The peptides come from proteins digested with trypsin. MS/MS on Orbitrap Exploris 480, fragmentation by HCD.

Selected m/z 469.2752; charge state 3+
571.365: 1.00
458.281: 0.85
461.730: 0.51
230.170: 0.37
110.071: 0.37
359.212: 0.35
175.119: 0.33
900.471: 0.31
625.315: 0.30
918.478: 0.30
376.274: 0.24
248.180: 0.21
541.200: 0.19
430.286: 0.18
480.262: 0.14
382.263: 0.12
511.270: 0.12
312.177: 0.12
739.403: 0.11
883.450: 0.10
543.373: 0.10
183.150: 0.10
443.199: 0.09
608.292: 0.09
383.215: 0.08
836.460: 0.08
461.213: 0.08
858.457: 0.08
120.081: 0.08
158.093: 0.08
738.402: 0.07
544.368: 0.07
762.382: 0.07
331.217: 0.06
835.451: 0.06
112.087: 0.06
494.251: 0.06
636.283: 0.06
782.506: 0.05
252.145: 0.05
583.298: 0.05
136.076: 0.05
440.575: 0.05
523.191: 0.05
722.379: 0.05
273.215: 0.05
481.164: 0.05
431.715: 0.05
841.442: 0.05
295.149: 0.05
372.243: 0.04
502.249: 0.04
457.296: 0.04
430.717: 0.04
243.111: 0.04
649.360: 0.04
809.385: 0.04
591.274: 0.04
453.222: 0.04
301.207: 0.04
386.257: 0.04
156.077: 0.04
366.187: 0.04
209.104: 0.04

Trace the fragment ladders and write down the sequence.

The precursor ion (m/z 469.2752, charge 3+) has a neutral mass of 1404.804 Da.

Start at 19.018 (water plus a proton) and follow the y series from the C-terminus:
y1 175.119: +156.101 = R
y2 312.177: +137.058 = H
y3 383.215: +71.038 = A
y4 511.270: +128.055 = Q
y5 625.315: +114.045 = N
y6 738.402: +113.087 = L/I
y7 835.451: +97.049 = P
The last y ion falls 570.36 short of MH+, which corresponds to a stretch that the mass alone does not identify

b ladder from the N-terminus, baseline proton = 1.007:
b1 359.212: +358.205 = E with the terminal +229.16
b2 458.281: +99.069 = V
b3 571.365: +113.084 = L/I

Answer: the peptide is [TMT6plex]-EVLPLNQAHR, with calculated mass 1404.804 Da. The mass differences alone cannot distinguish L from I.

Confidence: 99%
Fragment ions: 175.119 is y1 +R, 312.177 is y2 +H, 383.215 is y3 +A, 511.270 is y4 +Q, 625.315 is y5 +N, 738.402 is y6 +L, 835.451 is y7 +P, 359.212 is b1 +[TMT6plex]-E, 458.281 is b2 +V, 571.365 is b3 +L, 158.093 is y1-17, 295.149 is y2-17, 366.187 is y3-17, 494.251 is y4-17, 608.292 is y5-17, 331.217 is a1, 430.286 is a2, 543.373 is a3, 209.104 is internal AH, 243.111 is internal NQ, 110.071 is imm H, 112.087 is imm R-17, 230.170 is intact tag